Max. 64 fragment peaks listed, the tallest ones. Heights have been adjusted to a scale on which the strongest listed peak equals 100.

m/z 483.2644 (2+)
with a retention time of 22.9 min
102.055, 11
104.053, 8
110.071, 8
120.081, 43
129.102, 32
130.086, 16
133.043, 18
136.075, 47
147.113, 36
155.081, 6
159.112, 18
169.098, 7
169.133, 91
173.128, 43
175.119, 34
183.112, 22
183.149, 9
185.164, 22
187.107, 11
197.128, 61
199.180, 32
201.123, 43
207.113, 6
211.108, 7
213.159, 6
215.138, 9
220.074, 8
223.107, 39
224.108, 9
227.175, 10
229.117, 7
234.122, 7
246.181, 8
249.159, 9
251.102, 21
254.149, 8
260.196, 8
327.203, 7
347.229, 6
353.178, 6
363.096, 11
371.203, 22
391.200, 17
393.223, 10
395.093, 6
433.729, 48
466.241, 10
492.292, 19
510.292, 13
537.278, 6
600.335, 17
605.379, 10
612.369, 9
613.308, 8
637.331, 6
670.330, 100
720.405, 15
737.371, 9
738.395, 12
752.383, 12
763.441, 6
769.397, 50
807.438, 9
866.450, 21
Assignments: [(175.119, "y1 +R"), (466.241, "y3 +YQ"), (613.308, "y4 +F"), (670.330, "y5 +G"), (769.397, "y6 +V"), (866.450, "y7 +P"), (433.729, "y7++"), (197.128, "b2 +VP"), (169.133, "a2"), (254.149, "int. PVG"), (120.081, "imm F"), (136.075, "imm Y")]
Proposed peptides:
  VPVGFYQR (0.99)
Modifications: none | Bonds covered: 6 of 7 | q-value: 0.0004 | Protein match: Phosphorylase b kinase regulatory subunit alpha, liver isoform (PHKA2, P46019) | Protein positions: 1080-1087 | Order not shown by the fragments: Y6-Q7

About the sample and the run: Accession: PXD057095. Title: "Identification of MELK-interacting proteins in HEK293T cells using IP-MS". Source organism: Homo sapiens. Sample details: strain: HEK293T; material: cell lysate; extract: anti-FLAG immunoprecipitate, 3×FLAG peptide eluate; time: 48 h after transfection. The digesting enzyme was trypsin. The mass spectrometer used was Q Exactive HF, with HCD as the fragmentation method.